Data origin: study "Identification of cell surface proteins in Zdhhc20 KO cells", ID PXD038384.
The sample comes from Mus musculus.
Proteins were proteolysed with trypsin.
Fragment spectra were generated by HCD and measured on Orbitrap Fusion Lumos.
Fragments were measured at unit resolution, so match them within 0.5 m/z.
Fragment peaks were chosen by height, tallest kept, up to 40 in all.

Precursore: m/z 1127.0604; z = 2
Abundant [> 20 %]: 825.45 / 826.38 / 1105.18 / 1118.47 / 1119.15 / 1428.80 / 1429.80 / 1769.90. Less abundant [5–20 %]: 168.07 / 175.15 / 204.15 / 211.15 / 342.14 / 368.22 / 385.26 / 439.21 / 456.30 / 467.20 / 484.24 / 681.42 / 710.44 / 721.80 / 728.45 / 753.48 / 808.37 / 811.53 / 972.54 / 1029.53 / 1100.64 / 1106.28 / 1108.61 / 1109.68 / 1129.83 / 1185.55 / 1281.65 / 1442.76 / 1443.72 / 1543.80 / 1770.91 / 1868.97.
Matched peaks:
b7 825.45
y13 1428.80
precursor-18(2+) 1118.47
y16 1769.90
y13+i 1429.80
b7+i 826.38
y1 175.15
b3 385.26
b3-17 368.22
b4 484.24
b7-17 808.37
b6 710.44
b13 1442.76
y7 811.53
y16+i 1770.91
y14 1543.80
b13(2+) 721.80
b9 1029.53
a4 456.30
y12 1281.65
b4-17 467.20
y17 1868.97
y10-17 1108.61
b11 1185.55
b8 972.54
a10 1100.64
y6-17 681.42
b13+i 1443.72
Putative peptide: RVEVPEDFGVGQEITSYTAR (strong, 90%)
Modifications: none
Molecular formula: C98H153N27O34
Share of listed intensity explained: 80%
Bond coverage: 9 of 19
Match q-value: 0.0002
Measured neutral mass: 2252.106 Da